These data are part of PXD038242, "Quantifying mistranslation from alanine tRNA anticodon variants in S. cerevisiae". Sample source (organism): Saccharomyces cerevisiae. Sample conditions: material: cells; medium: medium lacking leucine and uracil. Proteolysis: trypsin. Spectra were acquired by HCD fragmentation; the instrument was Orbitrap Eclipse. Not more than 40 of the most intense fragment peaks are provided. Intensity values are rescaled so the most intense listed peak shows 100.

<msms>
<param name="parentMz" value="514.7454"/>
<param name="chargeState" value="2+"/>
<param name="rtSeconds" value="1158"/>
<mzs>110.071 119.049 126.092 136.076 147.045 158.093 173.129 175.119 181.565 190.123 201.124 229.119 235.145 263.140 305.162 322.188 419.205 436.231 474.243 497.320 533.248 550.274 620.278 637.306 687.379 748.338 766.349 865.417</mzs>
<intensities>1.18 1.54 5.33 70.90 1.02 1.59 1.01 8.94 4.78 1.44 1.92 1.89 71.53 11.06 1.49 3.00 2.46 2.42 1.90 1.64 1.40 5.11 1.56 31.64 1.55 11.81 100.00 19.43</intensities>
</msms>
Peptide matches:
1) YVESNNFR (0.99)
PTMs: none; Chemical formula: C45H65N13O15; Monoisotopic mass: 1027.4723 Da; Explained intensity: 94%; Bonds covered: 7 of 7; Species: Saccharomyces cerevisiae; Precursor neutral mass: 1027.476 Da
Peak assignments: imm(Y) = 136.076, y1-NH3 = 158.093, y1 = 175.119, internal VE-CO = 201.124, internal VE = 229.119, a2 = 235.145, b2 = 263.140, y2-NH3 = 305.162, y2 = 322.188, y3-NH3 = 419.205, y3 = 436.231, y4-NH3 = 533.248, y4 = 550.274, y5-NH3 = 620.278, y5 = 637.306, y6-H2O = 748.338, y6 = 766.349, y7 = 865.417